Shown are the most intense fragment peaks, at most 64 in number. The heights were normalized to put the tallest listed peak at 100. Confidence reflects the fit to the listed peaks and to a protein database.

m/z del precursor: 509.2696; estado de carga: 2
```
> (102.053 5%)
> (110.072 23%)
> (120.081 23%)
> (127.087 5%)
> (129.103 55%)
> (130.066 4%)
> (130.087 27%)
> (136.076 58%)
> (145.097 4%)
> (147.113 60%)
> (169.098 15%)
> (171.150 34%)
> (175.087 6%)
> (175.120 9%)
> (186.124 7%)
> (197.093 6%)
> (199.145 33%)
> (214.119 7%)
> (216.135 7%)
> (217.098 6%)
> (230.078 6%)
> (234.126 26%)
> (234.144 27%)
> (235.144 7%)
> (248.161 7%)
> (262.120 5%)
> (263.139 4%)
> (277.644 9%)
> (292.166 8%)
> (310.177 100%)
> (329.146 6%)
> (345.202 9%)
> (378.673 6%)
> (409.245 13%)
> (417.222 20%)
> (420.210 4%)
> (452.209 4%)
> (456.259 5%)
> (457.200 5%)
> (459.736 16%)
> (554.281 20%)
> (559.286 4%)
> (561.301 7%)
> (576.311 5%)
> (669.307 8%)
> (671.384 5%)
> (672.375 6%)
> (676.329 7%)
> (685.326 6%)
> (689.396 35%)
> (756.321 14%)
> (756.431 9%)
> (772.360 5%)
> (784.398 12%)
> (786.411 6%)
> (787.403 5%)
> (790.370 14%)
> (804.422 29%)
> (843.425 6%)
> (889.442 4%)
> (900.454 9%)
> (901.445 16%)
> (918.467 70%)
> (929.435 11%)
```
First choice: VNDLRGESK, probability 99%
Modifications: none
Elemental formula: C41H72N14O16
Theoretical neutral mass: 1016.5251 Da
Precursor error: -0.4 ppm
Explained intensity: 44%
Annotated peaks: 129.10 is y1-H2O | 130.09 is y1-NH3 | 147.11 is y1 | 186.12 is a2 | 197.09 is b2-NH3 | 214.12 is b2 | 216.14 is y2-H2O | 234.14 is y2 | 329.15 is b3 | 345.20 is y6^2+ | 420.21 is y4 | 456.26 is internal-LRGE | 459.74 is y8^2+ | 559.29 is y5-NH3 | 576.31 is y5 | 671.38 is y6-H2O | 672.38 is y6-NH3 | 689.40 is y6 | 784.40 is b7 | 786.41 is y7-H2O | 787.40 is y7-NH3 | 804.42 is y7 | 900.45 is y8-H2O | 901.45 is y8-NH3 | 918.47 is y8

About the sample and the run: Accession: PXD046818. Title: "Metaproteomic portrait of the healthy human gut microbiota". Re-analysis of ten public label-free fecal metaproteomics datasets from healthy adults across several countries, aiming to define core and variable gut microbial functions and taxon contributions to metabolic pathways. Results are rank-based or averaged across datasets because preparation and analytical methods differ. Sample conditions: organism: human gut metagenome; material: feces; clinical group: healthy. The protein sample was treated with trypsin for digestion. Recorded with HCD fragmentation (instrument: orbitrap).